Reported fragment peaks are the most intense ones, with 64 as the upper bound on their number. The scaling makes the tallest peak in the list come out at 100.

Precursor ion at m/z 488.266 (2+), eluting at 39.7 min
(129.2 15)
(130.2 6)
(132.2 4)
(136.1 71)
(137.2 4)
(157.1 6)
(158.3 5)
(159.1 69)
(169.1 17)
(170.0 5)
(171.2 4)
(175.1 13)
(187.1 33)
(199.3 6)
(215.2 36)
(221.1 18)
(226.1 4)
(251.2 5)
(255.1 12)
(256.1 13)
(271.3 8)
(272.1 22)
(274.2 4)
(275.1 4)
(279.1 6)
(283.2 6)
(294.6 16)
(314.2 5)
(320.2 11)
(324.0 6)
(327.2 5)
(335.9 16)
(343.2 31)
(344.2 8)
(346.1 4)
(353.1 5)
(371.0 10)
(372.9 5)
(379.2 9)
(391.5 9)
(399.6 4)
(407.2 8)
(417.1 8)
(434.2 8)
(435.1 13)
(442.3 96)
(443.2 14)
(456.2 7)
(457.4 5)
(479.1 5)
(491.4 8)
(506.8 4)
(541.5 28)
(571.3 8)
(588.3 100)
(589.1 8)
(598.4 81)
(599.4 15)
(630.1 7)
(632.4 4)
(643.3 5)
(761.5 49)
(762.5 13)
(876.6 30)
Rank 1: VDYGVVAPR [99%]
Mods: none
Molecular formula: C44H70N12O13
Calculated mass: 974.5185 Da
Intensity explained: 54%
Bonds covered: 8 of 8
What each peak is:
136.1: imm. Y
157.1: y1-H2O
175.1: y1
187.1: a2
215.2: b2
255.1: y2-NH3
271.3: y5^2
272.1: y2
343.2: y3
417.1: b4-H2O
435.1: b4
442.3: y4
443.2: y4 M+1
541.5: y5
598.4: y6
599.4: y6 M+1
761.5: y7
762.5: y7 M+1
876.6: y8

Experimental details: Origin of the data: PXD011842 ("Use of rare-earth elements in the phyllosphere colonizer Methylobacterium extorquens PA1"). Source organism: Methylorubrum extorquens PA1. The sample: strain: PA1; material: bacterial cells; setting: in planta (Arabidopsis thaliana phyllosphere). Proteolysis was carried out with trypsin. Spectra were recorded on Orbitrap Fusion using HCD fragmentation. Expect fragment mass errors of up to 0.5 m/z.